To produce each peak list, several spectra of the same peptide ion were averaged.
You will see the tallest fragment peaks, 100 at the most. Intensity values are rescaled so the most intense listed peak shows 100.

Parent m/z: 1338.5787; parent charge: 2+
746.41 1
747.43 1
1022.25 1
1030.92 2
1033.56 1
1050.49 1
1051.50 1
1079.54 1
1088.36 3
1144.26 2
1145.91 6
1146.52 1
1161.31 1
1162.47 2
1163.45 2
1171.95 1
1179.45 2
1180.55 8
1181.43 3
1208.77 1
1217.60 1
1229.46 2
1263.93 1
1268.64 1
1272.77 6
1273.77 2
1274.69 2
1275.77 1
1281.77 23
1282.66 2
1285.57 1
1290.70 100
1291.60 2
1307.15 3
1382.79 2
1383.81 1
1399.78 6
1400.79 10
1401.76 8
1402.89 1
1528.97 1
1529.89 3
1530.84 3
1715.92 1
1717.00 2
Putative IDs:
1. GYS(ph)DDENTWEPESNLIHLTTFK	0.40
2. GYSDDENT(ph)WEPESNLIHLTTFK	0.15
Localization is not certain.
Fragment annotation under the best match: b9-H3PO4 1050.49 | b10-H3PO4 1179.45 | y12 1399.78

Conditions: This one is from Plasmodium falciparum. The fragments were produced by CID. Expect fragment mass errors of up to 0.5 m/z.